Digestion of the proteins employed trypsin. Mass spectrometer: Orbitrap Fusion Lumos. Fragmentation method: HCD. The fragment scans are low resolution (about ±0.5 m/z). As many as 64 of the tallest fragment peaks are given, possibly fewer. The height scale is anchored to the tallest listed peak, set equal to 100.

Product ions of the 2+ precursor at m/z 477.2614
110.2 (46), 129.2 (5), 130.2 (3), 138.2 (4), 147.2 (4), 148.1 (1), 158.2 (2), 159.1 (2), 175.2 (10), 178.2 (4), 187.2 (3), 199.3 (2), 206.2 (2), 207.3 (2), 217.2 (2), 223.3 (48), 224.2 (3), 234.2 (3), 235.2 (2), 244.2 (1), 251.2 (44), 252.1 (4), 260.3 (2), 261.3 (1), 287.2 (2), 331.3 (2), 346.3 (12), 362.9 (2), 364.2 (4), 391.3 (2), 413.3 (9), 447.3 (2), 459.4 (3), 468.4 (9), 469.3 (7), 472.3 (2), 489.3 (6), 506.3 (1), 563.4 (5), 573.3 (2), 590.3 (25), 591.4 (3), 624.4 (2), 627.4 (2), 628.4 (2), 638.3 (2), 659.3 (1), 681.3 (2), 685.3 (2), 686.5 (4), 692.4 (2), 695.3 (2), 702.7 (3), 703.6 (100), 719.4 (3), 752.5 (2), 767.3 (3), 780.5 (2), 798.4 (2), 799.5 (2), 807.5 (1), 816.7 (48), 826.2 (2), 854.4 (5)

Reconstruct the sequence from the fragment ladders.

The precursor is at m/z 477.2614, its charge is 2+, and its neutral mass is 952.508 Da.

The y series goes from the C-terminus, and its starting value is water plus a proton (19.018):
y1 175.2: +156.2 = R
y ion 489.3: +314.1 = a gap that fits K/Q + W (order open)
y ion 590.3: +101.0 = T
y ion 703.6: +113.3 = L/I
y ion 816.7: +113.1 = L/I
Final y -> MH+: 136.8 = H

The b series goes from the N-terminus, and its starting value is a proton (1.007):
b2 251.2: +250.2 = a gap that fits H + L/I, or S + Y (order open)
b3 364.2: +113.0 = L/I

Combined: HLLT<gap 314.1>R. These steps give only the mass of each gap. L stands for leucine or isoleucine, which have the same mass.

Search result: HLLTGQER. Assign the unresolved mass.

314.1 = GQE (calculated 314.123)
Calculated mass 952.509 Da; observed 952.508 Da.

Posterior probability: 99%
Ion assignments: 703.6 is y6 | 223.3 is a2 | 816.7 is y7 | 251.2 is b2 | 590.3 is y5 | 346.3 is b3-H2O | 175.2 is y1 | 468.4 is precursor-H2O++ | 489.3 is y4 | 364.2 is b3 | 234.2 is b2-NH3 | 591.4 is y5 13C | 685.3 is y6-H2O | 158.2 is y1-NH3 | 798.4 is y7-H2O